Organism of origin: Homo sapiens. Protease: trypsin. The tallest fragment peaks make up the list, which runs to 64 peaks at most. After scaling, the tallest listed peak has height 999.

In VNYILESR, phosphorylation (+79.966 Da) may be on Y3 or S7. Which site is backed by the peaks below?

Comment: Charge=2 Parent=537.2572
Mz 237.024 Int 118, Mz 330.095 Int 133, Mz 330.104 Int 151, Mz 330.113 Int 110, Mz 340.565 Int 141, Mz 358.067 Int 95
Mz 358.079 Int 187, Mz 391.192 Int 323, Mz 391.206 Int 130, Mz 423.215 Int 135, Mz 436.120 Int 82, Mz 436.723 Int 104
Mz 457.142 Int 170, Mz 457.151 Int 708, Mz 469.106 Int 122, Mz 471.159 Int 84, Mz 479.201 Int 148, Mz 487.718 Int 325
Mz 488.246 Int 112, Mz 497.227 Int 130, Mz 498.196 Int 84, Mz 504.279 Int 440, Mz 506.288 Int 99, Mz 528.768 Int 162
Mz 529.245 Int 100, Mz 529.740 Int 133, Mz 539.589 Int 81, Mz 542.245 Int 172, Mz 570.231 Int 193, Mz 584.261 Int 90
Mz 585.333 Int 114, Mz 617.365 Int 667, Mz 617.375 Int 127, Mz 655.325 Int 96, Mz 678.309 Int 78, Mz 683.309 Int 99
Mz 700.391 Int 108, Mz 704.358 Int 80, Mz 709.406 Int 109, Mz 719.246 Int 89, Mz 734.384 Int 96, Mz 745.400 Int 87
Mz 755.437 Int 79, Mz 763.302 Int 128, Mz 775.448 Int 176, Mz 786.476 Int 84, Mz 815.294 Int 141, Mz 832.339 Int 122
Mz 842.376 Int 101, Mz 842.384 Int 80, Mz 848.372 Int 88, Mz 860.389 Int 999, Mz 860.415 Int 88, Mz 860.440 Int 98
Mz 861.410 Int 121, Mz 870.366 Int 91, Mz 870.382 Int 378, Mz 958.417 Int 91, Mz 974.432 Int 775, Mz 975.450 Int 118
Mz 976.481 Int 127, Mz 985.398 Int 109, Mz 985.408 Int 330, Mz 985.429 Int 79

Fits Y3, not S7: b3 at 457.151, y4 at 504.279 and y5 at 617.365. Site: Y3. Peptide: VNY(ph)ILESR.

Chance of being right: 99%
Annotated peaks: 358.08 -> int(NY(ph)), 391.19 -> y3, 457.15 -> b3, 479.20 -> y7-17(2+), 487.72 -> y7(2+), 504.28 -> y4, 570.23 -> b4, 617.37 -> y5, 683.31 -> b5, 842.38 -> y6-18, 860.39 -> y6, 974.43 -> y7